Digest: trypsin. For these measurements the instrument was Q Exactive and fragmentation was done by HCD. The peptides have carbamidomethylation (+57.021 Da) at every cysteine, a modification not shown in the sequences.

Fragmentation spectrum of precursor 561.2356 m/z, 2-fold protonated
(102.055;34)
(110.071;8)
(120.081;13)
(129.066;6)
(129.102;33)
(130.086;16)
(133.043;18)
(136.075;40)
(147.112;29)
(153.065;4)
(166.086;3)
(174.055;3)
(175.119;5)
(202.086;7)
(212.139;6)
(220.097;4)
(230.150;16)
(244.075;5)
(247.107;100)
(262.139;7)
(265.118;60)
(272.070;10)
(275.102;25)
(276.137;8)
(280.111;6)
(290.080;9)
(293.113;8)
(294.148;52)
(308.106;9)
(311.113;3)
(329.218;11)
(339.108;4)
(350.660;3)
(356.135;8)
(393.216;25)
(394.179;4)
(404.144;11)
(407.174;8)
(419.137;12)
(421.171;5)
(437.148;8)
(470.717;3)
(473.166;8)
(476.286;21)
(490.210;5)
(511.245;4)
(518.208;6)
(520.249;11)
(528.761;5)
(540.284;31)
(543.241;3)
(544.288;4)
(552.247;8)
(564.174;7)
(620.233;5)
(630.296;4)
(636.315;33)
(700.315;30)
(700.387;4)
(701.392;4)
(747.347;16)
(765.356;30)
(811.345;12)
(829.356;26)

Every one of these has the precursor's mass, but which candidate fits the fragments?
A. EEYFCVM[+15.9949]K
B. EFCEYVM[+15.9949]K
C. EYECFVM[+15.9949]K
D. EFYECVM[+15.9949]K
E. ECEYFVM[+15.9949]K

C, sequence EYECFVM[+15.9949]K.

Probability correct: 99%
Assigned peaks: a(2) = 265.118; y(2) = 294.148; Y immonium = 136.075; a(1) = 102.055; y(1)-H2O = 129.102; y(5)-CH4SO = 636.315; y(4) = 540.284; y(5) = 700.315; y(6)-CH4SO = 765.356; y(1) = 147.112; y(6) = 829.356; b(2)-H2O = 275.102; y(3) = 393.216; y(4)-CH4SO = 476.286; C(cam) immonium = 133.043; y(1)-NH3 = 130.086; y(2)-CH4SO = 230.150; F immonium = 120.081; ECF-H2O internal = 419.137; y(6)-H2O = 811.345; y(3)-CH4SO = 329.218; b(3)-H2O = 404.144; EC-H2O internal = 272.070; EC internal = 290.080; CF internal = 308.106; CFV internal = 407.174; b(2) = 293.113; ECF internal = 437.148; y(2)-H2O = 276.137; b(4)-H2O = 564.174; CF-CO internal = 280.111; FVM[+15.9949] internal = 394.179; y(5)++ = 350.660